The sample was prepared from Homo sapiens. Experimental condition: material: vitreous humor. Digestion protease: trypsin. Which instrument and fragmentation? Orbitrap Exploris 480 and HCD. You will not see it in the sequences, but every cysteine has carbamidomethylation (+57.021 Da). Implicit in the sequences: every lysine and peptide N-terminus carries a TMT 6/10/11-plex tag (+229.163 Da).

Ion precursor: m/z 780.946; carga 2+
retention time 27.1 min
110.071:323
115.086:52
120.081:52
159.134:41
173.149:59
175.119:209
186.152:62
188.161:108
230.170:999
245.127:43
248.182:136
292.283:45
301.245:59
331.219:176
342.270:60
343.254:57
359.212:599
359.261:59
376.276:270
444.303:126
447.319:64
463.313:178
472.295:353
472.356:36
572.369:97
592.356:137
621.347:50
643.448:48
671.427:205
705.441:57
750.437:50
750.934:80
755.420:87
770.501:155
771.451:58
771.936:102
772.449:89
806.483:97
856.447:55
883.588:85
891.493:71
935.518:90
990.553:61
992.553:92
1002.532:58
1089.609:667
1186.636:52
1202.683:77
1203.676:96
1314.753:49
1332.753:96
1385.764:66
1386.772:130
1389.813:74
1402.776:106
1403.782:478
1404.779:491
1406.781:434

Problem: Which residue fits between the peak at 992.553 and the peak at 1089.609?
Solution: The step is 97.056; proline (P) has residue mass 97.053 and matches it.

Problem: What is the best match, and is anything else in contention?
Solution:
1. ELPGETLESK - very strong, 99%

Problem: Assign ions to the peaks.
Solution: 376.28 y1, 463.31 y2, 592.36 y3, 705.44 y4, 806.48 y5, 935.52 y6, 992.55 y7, 1089.61 y8, 1202.68 y9, 359.21 b1, 472.30 b2, 755.42 b5, 856.45 b6, 331.22 a1, 444.30 a2, 771.94 precursor-H2O 2+, 772.45 precursor-NH3 2+, 230.17 cleaved tag

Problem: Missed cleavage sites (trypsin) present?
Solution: Missed sites: 0.